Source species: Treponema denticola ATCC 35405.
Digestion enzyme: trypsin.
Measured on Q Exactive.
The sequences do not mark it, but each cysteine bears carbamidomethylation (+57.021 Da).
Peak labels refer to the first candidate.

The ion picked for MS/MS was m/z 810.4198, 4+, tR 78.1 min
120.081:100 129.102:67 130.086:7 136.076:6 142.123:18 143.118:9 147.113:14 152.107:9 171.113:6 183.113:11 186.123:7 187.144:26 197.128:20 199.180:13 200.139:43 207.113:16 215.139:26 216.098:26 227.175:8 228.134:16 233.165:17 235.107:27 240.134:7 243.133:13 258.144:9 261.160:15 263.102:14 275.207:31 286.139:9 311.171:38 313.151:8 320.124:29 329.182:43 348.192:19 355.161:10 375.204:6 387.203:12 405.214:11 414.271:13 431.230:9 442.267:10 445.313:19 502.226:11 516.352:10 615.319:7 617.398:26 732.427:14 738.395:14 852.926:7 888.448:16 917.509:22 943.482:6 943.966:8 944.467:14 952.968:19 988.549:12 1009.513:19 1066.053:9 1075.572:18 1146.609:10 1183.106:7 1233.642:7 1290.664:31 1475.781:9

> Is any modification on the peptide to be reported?
The answer is no.

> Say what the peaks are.
ion	m/z
y1 +K	147.113
y2 +K	275.207
y4 +GI	445.313
y5 +A	516.352
y6 +T	617.398
y7 +D	732.427
y9 +GQ	917.509
y10 +A	988.549
y11 +S	1075.572
y12 +A	1146.609
y13 +S	1233.642
y14 +G	1290.664
y16 +GK	1475.781
y16 2+	738.395
y18 2+ +ND	852.926
y19 2+ +A	888.448
y20 2+ +E	952.968
y21 2+ +I	1009.513
y22 2+ +L	1066.053
y24 2+ +SF	1183.106
b2 +LT	215.139
b3 +N	329.182
b4 +L	442.267
y1-H2O	129.102
y1-NH3	130.086
y20-H2O 2+	943.966
b2-H2O	197.128
b3-H2O	311.171
b9-H2O	943.482
b9-NH3	944.467
a2	187.144
a4	414.271
GL-CO internal	143.118
GL internal	171.113
GK internal	186.123
LI-CO internal	199.180
NL-CO internal	200.139
SF-CO internal	207.113
TN internal	216.098
LI internal	227.175
NL internal	228.134
LF-CO internal	233.165
SF internal	235.107
GLS-H2O internal	240.134
IE internal	243.133
GLS internal	258.144
LF internal	261.160
FD internal	263.102
DGL internal	286.139
FDG internal	320.124
LSF internal	348.192
NLF internal	375.204
GLSF internal	405.214
imm. F	120.081

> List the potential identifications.
LTNLFDGLSFLIEANDGKGSASAGQDTAGIKK
Confidence in the match: confident
Other possibilities: none in contention